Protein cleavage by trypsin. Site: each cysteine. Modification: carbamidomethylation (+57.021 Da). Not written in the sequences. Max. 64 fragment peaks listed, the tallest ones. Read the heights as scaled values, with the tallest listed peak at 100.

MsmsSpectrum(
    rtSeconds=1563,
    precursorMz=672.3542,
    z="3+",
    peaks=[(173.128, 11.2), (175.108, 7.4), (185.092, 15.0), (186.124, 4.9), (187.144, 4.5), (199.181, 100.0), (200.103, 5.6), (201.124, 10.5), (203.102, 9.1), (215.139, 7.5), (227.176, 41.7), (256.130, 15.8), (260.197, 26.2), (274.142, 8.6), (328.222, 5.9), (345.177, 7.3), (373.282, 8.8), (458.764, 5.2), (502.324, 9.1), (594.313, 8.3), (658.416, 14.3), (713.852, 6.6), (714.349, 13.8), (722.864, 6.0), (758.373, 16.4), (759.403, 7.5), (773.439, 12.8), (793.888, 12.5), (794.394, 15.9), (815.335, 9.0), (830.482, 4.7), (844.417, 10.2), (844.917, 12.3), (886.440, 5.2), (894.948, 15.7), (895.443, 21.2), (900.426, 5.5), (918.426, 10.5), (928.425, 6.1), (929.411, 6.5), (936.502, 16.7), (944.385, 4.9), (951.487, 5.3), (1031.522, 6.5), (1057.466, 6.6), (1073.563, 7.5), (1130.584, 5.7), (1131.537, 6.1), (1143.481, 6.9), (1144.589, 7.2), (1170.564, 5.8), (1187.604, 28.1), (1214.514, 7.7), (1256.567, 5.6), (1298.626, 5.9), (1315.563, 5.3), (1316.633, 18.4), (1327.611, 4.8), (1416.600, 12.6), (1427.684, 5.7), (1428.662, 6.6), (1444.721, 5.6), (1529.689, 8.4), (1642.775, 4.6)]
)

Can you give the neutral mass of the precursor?
The expression (m/z − 1.00728) × 3 evaluates to 2014.041 Da.

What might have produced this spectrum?
ILTTAAQEGGHYDGVEIIK
Assignment confidence: 0.99
Alternatives: none

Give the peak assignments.
175.108 is internal TT-CO, 185.092 is internal TT-H2O, 187.144 is y3++, 199.181 is a2+, 200.103 is internal AQ, 203.102 is internal TT, 215.139 is internal LT, 227.176 is b2+, 256.130 is internal TTA-H2O, 260.197 is y2+, 274.142 is internal TTA, 328.222 is b3+, 345.177 is internal TTAA, 373.282 is y3+, 502.324 is y4+, 594.313 is y11++, 658.416 is y6+, 713.852 is y13-H2O++, 714.349 is y13-NH3++, 722.864 is y13++, 758.373 is y14++, 773.439 is y7+, 793.888 is y15++, 794.394 is y15++ 13C, 844.417 is y16++, 844.917 is y16++ 13C, 886.440 is y17-NH3++, 894.948 is y17++, 895.443 is y17++ 13C, 936.502 is y8+, 951.487 is y18++, 1073.563 is y9+, 1130.584 is y10+, 1170.564 is y11-NH3+, 1187.604 is y11+, 1298.626 is y12-H2O+, 1316.633 is y12+, 1427.684 is y13-NH3+, 1444.721 is y13+, 1642.775 is b16+